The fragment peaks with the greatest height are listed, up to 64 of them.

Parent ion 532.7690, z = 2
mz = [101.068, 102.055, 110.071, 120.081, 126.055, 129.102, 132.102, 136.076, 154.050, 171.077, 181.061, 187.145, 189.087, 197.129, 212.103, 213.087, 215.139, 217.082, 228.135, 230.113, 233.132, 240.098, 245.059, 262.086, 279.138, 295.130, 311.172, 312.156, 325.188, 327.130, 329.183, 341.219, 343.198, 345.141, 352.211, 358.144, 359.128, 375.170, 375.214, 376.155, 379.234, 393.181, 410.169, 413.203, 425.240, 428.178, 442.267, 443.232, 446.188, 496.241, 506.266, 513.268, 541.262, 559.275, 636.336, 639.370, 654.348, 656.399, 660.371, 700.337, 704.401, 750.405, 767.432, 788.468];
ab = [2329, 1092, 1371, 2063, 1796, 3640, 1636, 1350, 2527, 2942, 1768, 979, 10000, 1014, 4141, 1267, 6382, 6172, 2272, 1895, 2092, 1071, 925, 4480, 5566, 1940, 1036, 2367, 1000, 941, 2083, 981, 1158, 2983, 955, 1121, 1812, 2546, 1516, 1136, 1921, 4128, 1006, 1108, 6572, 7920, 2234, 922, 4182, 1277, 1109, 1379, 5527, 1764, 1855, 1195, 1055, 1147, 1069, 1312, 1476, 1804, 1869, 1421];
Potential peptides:
1. SEQTILNM(ox)I (prob. 99%)
Modifications: oxidation on M8 | Formula: C44H77N11O17S | Precursor mass error: +1.4 ppm | Bond coverage: 7 of 8 | Residues the ladder does not order: S1-E2
Marked peaks: 102.06 immonium E, 132.10 y1, 189.09 a2, 215.14 y2-CH4SO, 217.08 b2, 279.14 y2, 325.19 internal QTI-H2O, 327.13 b3-H2O, 329.18 y3-CH4SO, 341.22 internal ILN, 343.20 internal QTI, 345.14 b3, 375.17 y3-H2O, 376.16 y3-NH3, 393.18 y3, 428.18 b4-H2O, 442.27 y4-CH4SO, 446.19 b4, 506.27 y4, 541.26 b5-H2O, 559.28 b5, 654.35 b6-H2O, 656.40 y6-CH4SO

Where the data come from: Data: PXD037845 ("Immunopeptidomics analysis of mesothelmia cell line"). In terms of species, the sample is from Homo sapiens. Prep note: protease digestion skipped. The data come from Orbitrap Fusion.